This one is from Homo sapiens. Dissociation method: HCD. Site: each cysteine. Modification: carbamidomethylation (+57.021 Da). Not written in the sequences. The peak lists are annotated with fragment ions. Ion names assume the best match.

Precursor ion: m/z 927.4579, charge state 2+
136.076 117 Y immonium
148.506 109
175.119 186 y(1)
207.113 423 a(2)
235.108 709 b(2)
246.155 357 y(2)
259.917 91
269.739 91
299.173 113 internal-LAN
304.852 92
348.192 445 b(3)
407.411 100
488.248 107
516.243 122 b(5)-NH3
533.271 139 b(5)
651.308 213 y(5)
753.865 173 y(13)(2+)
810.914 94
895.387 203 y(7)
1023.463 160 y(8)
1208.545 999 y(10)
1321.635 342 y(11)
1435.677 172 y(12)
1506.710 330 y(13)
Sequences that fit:
1. AYLANIGQKEDFEEAR: 0.99
PTMs: none
Molecular formula: C81H124N22O28
Theoretical neutral mass: 1852.8955 Da
Mass error: +3.1 ppm
Intensity explained: 88%
Backbone bonds with an ion: 10 of 15
Taxon: Homo sapiens
Neutral mass: 1852.901 Da